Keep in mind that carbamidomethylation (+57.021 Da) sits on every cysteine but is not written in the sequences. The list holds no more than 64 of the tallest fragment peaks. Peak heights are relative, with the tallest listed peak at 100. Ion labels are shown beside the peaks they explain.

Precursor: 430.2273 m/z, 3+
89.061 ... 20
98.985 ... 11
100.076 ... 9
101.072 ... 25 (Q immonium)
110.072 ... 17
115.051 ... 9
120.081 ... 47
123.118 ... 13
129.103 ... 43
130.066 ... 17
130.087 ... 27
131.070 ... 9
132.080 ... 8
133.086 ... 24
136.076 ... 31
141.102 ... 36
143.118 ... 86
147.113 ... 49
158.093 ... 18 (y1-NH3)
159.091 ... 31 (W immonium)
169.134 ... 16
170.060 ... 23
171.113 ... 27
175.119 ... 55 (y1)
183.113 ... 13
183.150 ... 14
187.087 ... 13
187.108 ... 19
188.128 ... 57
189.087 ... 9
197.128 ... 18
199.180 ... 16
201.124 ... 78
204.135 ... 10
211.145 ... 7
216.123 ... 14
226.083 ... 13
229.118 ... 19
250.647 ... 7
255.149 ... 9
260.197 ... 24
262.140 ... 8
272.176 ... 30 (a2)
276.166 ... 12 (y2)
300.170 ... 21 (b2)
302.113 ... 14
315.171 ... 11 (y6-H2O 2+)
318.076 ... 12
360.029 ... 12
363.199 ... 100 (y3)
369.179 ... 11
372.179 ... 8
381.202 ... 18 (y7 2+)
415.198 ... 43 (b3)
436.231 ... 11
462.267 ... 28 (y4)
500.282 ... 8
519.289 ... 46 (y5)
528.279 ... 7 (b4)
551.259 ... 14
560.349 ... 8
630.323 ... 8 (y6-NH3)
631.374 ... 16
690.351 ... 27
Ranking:
- LWDLNQGVSTR | 0.99
Mods: none
Elemental formula: C56H89N17O18
Calculated monoisotopic mass: 1287.6571 Da
Error: +2.3 ppm
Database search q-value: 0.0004
From protein: Small ribosomal subunit protein RACK1 (rack-1, Q21215)
Residues: 95-105
Taxon: Caenorhabditis elegans

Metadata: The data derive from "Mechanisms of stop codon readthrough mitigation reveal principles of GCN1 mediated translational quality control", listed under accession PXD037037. The study covers Caenorhabditis elegans and Homo sapiens. The proteins underwent trypsin digestion. Run on Q Exactive HF, fragmented with HCD.